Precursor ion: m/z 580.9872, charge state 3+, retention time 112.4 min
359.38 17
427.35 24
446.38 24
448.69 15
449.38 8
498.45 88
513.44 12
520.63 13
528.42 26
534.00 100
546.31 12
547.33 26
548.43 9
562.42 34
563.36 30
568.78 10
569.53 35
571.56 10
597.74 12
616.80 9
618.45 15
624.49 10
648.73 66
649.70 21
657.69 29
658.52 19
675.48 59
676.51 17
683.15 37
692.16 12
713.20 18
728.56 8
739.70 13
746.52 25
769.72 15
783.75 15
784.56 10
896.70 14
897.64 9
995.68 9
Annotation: b10^2 = 534.00 | b9^2 = 498.45 | b13^2 = 648.73 | y7 = 675.48 | b14-H2O^2 = 683.15 | b11^2 = 562.42 | y5 = 547.33 | y8 = 746.52 | b4 = 427.35 | y4 = 446.38 | y3 = 359.38 | y7+i = 676.51 | y6 = 618.45 | y15-H2O^2 = 769.72 | b8 = 896.70 | b15-H2O^2 = 739.70 | b14^2 = 692.16 | a6 = 624.49 | y5+i = 548.43 | b9 = 995.68 | b8+i = 897.64
Sequence: ANIQPQMLVAGATSIAR, very high
PTMs: none; Theoretical neutral mass: 1739.9352 Da; Matched intensity: 66%; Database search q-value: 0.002; Source protein: Vinculin (VCL, P18206); Protein's organism: Homo sapiens; Precursor neutral mass: 1739.940 Da; Specificity: one end was not made by the enzyme

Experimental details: The biological source of the sample is Homo sapiens. Conditions of this sample: material: carotid atherosclerotic plaque tissue; clinical group: carotid atherosclerosis; method: SDS-PAGE in-gel tryptic digest, label-free LC-MS/MS; fraction: gel band 4. The digesting enzyme was trypsin. Note that fragmentation was by CID. Fragment masses are of low resolution, good to about 0.5 m/z.